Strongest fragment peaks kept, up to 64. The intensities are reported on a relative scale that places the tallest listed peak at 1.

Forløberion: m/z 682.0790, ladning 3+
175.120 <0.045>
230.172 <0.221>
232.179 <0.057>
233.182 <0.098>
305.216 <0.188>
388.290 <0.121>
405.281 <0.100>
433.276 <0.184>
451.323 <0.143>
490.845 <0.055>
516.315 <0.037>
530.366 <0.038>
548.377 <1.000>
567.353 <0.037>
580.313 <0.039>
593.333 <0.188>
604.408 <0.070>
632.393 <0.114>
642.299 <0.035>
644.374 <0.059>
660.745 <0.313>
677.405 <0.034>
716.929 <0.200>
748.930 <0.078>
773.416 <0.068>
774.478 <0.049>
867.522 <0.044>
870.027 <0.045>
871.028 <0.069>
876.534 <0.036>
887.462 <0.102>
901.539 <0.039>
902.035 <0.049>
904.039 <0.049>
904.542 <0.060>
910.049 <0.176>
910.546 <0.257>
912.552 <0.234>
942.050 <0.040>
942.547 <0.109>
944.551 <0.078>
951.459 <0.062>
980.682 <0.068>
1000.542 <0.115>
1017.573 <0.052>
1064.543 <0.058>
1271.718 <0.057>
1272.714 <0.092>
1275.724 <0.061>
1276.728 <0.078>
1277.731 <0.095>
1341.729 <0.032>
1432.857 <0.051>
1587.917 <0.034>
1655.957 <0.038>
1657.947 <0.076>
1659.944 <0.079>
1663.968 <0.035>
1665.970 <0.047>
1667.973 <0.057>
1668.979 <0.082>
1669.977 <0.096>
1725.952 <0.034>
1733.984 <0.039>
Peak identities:
305.216,intact tag
405.281,a(1)
433.276,b(1)
451.323,y(1)
490.845,y(3)^2
516.315,b(2)-64
530.366,y(2)-18
548.377,y(2)
580.313,b(2)
604.408,y(5)^2
644.374,b(3)-64
660.745,p-64^3
748.930,b(7)^2
773.416,b(4)-64
887.462,b(5)-64
951.459,b(5)
980.682,y(3)
1000.542,b(6)-64
1064.543,b(6)
1432.857,b(7)-64
Leading candidate: [+304.2071]-QM[+15.9949]QENLK[+304.2071]PK[+304.2071], 99%
Modifications: a TMTpro tag on the N-terminus, oxidation on M2, a TMTpro tag on K7 and a TMTpro tag on K9
Mass error: +9.0 ppm
Observed mass: 2043.215 Da

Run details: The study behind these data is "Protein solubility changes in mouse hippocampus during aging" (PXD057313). Biological source: Mus musculus. Recorded for this sample: run type: fraction series; material: hippocampus; fraction: 9. The digesting enzyme was trypsin. The spectra come from Orbitrap Exploris 480, and fragmentation was by HCD.